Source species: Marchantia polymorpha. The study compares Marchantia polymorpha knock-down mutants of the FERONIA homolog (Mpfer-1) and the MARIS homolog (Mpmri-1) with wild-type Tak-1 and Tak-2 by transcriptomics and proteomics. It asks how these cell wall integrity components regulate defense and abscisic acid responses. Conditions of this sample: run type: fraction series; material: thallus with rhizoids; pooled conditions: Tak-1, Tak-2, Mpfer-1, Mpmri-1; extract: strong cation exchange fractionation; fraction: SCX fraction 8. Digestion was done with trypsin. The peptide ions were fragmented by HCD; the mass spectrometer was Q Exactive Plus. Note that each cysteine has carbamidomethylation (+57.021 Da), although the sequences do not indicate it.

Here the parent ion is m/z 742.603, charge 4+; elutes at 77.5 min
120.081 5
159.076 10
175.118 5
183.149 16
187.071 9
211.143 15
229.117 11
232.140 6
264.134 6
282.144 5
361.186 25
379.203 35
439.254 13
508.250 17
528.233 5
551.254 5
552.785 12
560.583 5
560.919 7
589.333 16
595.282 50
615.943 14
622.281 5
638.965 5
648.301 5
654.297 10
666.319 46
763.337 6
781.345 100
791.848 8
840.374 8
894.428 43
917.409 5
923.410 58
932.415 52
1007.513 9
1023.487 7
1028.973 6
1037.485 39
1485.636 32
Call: DAEQFVHKDYHDPPPSPLIDASEFGR (99%)
Theoretical neutral mass: 2966.3835 Da; Observed mass: 2966.383 Da; Stretches of unproven order: D1-A2, E3-D12, P15-S16, E23-F24
Labelled peaks:
  781.345 y(7)+
  923.410 b(16)-H2O++
  932.415 b(16)++
  595.282 y(5)+
  666.319 y(6)+
  894.428 y(8)+
  1037.485 b(18)++
  1485.636 b(12)+
  508.250 y(4)+
  589.333 int PPPSPL
  183.149 int PL-CO
  211.143 int PL
  439.254 int PLID
  552.785 y(10)++
  229.117 int ID
  159.076 a(2)+
  654.297 b(17)+++
  1007.513 y(9)+
  187.071 b(2)+
  840.374 b(14)++
  791.848 b(13)++
  560.919 b(14)+++ 13C
  763.337 y(7)-H2O+
  1028.973 b(18)-NH3++
  264.134 int PPS-H2O
  232.140 y(2)+
  120.081 Imm-F
  175.118 y(1)+
  528.233 b(13)+++
  282.144 int PPS
  560.583 b(14)+++